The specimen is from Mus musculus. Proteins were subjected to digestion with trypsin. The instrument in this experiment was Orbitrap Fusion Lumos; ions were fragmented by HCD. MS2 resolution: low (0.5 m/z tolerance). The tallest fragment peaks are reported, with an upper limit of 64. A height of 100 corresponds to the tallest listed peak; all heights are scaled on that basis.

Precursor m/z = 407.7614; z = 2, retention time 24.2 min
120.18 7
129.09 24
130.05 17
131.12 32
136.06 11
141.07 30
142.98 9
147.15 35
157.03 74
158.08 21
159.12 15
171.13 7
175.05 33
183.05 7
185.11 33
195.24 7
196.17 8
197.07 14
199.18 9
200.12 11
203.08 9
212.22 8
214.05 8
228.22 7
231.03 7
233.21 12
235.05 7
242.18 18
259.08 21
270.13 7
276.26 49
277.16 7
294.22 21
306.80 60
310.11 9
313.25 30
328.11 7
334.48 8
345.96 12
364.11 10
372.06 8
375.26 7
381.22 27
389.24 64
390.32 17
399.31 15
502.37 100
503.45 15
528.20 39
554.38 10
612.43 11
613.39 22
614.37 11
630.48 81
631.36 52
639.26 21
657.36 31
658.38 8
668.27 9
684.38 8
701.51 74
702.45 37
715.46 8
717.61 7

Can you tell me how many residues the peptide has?
Number of residues: 7.

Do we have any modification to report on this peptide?
Nope.

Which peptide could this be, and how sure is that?
LAQLITR
Match confidence: 90%
Next best: -

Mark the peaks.
157.03 [a2 or y1-H2O], 175.05 [y1], 185.11 [b2], 276.26 [y2], 313.25 [b3], 389.24 [y3], 390.32 [y3 iso1], 502.37 [y4], 503.45 [y4 iso1], 612.43 [y5-H2O or a6], 613.39 [y5-NH3], 614.37 [y5-NH3 iso1], 630.48 [y5], 701.51 [y6], 702.45 [y6 iso1]